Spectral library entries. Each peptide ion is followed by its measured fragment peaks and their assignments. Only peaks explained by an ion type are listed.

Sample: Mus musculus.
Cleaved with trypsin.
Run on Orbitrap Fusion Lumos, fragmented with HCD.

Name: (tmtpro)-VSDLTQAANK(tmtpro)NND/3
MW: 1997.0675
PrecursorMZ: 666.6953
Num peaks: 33
101.071 123 immonium Q
186.087 38 int. AN
200.103 52 int. QA
212.103 101 int. TQ-H2O
229.093 42 int. NN
230.113 113 int. TQ
305.215 208 intact tag
345.104 71 y3-NH3
376.289 41 a1
404.283 215 b1
491.315 101 b2
547.355 135 int. NK(tmtpro)
606.343 999 b3
618.389 50 int. ANK(tmtpro)
661.399 59 int. NK(tmtpro)N
689.429 46 int. AANK(tmtpro)
691.432 52 a4
719.427 764 b4
732.436 41 int. ANK(tmtpro)N
777.406 67 y4-NH3
794.430 102 y4
802.464 265 b5-H2O
818.979 51 b10++
820.474 310 b5
891.449 140 y5-NH3
908.477 172 y5
930.524 47 b6-H2O
948.534 120 b6
962.488 100 y6-NH3
979.512 158 y6
1019.566 61 b7
1033.522 64 y7-NH3
1050.558 77 y7
Confidence: 0.99

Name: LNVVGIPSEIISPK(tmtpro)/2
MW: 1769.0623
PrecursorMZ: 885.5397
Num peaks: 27
185.092 26 int. PS
214.118 59 int. NV
228.134 275 b2
256.166 50 int. VVG
270.182 32 int. VGI
296.124 35 int. PSE-H2O
305.214 95 intact tag
313.188 35 int. NVV
314.135 130 int. PSE
327.203 192 b3
370.208 74 int. NVVG
427.220 139 int. IPSE
451.320 243 y1
455.298 59 a5
466.267 118 b5-NH3
483.292 120 b5
540.303 36 int. PSEII
548.374 999 y2
568.383 39 a6
579.349 50 b6-NH3
596.376 46 b6
617.396 42 y3-H2O
635.406 540 y3
748.490 186 y4
861.575 81 y5
990.619 58 y6
1174.703 409 y8
Confidence: 0.95

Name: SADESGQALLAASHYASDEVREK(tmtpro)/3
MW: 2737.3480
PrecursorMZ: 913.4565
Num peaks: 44
110.071 90 immonium H
159.077 180 b2
186.087 72 int. GQ
245.077 226 int. DE
257.124 102 int. GQA
273.120 122 int. SGQ
274.103 305 b3
298.213 66 int. ALL
305.215 150 intact tag
314.099 70 int. DES-H2O
316.114 91 int. ADE
332.109 96 int. DES
344.157 112 int. SGQA
403.147 104 b4
418.270 86 y4++
451.320 166 y1
472.167 69 b5-H2O
482.791 127 y5++
529.190 74 b6-H2O
580.364 71 y2
619.340 177 y8++
657.253 81 b7-H2O
700.868 222 y9++
728.288 95 b8-H2O
746.295 140 b8
769.401 328 y10++
812.917 496 y11++
835.533 117 y4
848.436 566 y12++
883.953 999 y13++
940.496 723 y14++
964.581 187 y5
997.037 439 y15++
1032.555 338 y16++
1079.605 62 y6
1088.078 135 y17-NH3++
1125.095 118 y18++
1166.641 183 y7
1168.612 111 y19++
1220.654 67 y8-NH3
1237.670 349 y8
1400.737 272 y9
1537.781 98 y10
1624.824 91 y11
Confidence: 0.99

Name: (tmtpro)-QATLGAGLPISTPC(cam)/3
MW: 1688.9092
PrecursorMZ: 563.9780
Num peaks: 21
171.113 29 int. LG
179.049 295 y1
183.149 178 int. LP-CO
199.108 30 int. TP
211.144 130 int. LP
276.102 999 y2
280.165 108 int. PIS-H2O
298.176 72 int. PIS
305.215 100 intact tag
377.149 45 y3
399.224 35 int. PIST
433.274 172 b1
504.310 187 b2
587.348 148 b3-H2O
605.359 311 b3
674.319 54 y6
718.442 109 b4
775.463 182 b5
846.500 95 b6
903.523 423 b7
1016.603 149 b8
Confidence: 0.99

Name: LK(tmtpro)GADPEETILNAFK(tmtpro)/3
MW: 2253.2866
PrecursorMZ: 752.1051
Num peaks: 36
120.081 80 immonium F
187.144 65 int. TI-CO
199.108 187 int. PE-CO
213.087 114 int. DP
215.139 66 int. TI
227.103 459 int. PE
228.134 95 int. LN
299.171 57 int. LNA
305.215 270 intact tag
342.130 135 int. DPE
356.145 473 int. PEE
395.245 65 b5++
451.320 789 y1
457.193 186 int. PEET
471.170 50 int. DPEE
508.292 92 b7++
546.395 219 b2
561.369 75 int. K(tmtpro)GA
572.813 102 b8++
598.389 944 y2
603.415 51 b3
614.331 332 b9-H2O++
623.333 270 b9++
646.459 57 a4
669.427 429 y3
670.875 63 b10-H2O++
674.453 193 b4
676.395 359 int. K(tmtpro)GAD
766.444 119 y4-NH3
771.469 80 b5-H2O
783.470 627 y4
789.480 999 b5
879.529 110 y5-NH3
896.554 467 y5
1009.637 49 y6
1015.571 61 b7
Confidence: 0.99